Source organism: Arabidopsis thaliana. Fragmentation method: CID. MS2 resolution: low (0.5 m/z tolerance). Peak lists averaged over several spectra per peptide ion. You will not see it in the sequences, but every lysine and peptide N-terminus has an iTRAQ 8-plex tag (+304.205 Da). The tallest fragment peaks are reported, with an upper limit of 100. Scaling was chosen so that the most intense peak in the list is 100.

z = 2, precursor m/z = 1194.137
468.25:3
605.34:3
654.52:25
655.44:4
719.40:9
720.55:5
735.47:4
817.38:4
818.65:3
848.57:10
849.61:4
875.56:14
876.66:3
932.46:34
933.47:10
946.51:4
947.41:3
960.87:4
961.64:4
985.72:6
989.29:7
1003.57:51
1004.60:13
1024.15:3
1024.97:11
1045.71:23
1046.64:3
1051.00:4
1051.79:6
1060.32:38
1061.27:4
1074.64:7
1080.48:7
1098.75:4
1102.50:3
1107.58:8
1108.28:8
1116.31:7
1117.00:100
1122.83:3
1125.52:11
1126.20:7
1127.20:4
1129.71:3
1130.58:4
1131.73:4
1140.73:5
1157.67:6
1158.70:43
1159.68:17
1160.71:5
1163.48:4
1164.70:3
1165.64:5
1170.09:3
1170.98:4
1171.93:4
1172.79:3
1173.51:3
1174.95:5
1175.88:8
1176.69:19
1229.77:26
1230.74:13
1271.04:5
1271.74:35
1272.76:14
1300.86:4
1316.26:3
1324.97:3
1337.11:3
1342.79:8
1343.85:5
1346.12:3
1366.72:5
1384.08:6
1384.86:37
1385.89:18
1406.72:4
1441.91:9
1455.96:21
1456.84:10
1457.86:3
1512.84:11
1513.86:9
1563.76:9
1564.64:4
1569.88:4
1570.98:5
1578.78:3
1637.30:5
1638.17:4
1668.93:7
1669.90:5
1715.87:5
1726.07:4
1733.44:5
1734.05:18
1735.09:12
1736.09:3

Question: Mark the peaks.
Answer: 468.25 y5+, 605.34 y6+ +H, 719.40 y8+ +GG, 818.65 y9+ +V, 875.56 y10+ +G, 946.51 y11+ +A, 1003.57 y12+ +G, 1229.77 y14+ +II, 1342.79 y15+ +I, 1455.96 y16+ +L, 1570.98 y17+ +D, 1734.05 y18+ +Y, 654.52 b3+ +SFD, 932.46 b5+ +YD, 1045.71 b6+ +L, 1158.70 b7+ +I, 1271.74 b8+ +I, 1384.86 b9+ +I, 1441.91 b10+ +G, 1512.84 b11+ +A, 1569.88 b12+ +G, 1668.93 b13+ +V, 1726.07 b14+ +G, 1060.32 b19++, 1117.00 b20++ +L, 1140.73 b7-H2O+, 655.44 b3+ M+1, 720.55 y8+ M+1, 876.66 y10+ M+1, 933.47 b5+ M+1, 1004.60 y12+ M+1, 1046.64 b6+ M+1, 1159.68 b7+ M+1, 1230.74 y14+ M+1, 1272.76 b8+ M+1, 1343.85 y15+ M+1, 1385.89 b9+ M+1, 1456.84 y16+ M+1, 1513.86 b11+ M+1, 1669.90 b13+ M+1, 1735.09 y18+ M+1

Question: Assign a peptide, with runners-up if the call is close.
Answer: SFDYDLIIIGAGVGGHGAALH [99%]

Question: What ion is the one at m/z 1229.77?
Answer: m/z 1229.77 is y14+: the last 14 residues (IIGAGVGGHGAALH), charge 1+.